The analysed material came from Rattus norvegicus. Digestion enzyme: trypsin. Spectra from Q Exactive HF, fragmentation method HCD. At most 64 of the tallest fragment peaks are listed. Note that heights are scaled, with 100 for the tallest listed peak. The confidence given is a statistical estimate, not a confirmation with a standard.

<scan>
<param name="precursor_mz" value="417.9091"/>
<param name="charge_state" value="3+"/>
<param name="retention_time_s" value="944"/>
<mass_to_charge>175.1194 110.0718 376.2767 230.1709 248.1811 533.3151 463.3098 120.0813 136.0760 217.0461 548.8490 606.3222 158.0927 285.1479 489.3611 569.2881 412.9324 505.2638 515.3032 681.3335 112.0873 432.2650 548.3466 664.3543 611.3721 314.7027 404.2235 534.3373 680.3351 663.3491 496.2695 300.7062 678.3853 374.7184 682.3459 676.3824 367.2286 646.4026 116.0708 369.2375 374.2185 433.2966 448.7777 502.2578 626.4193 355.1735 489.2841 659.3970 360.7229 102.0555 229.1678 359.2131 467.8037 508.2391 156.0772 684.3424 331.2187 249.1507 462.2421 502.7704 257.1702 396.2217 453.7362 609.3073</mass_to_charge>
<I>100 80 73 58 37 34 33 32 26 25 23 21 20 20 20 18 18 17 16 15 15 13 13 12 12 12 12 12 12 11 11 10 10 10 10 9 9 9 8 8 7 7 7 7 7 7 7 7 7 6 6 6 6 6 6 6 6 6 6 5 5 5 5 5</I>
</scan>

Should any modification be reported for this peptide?
Yes, report a TMT 6/10/11-plex tag on the N-terminus.

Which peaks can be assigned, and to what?
175.1194 → y1
404.2235 → y3
606.3222 → y5
331.2187 → b1
432.2650 → b2
533.3151 → b3
646.4026 → b4
158.0927 → y1-NH3
515.3032 → b3-H2O
112.0873 → immonium R-NH3
230.1709 → intact tag

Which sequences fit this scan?
  (+229.16)-TTTLTTTQR 99%

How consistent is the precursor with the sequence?
Calculated m/z: 417.9084; error: +1.7 ppm.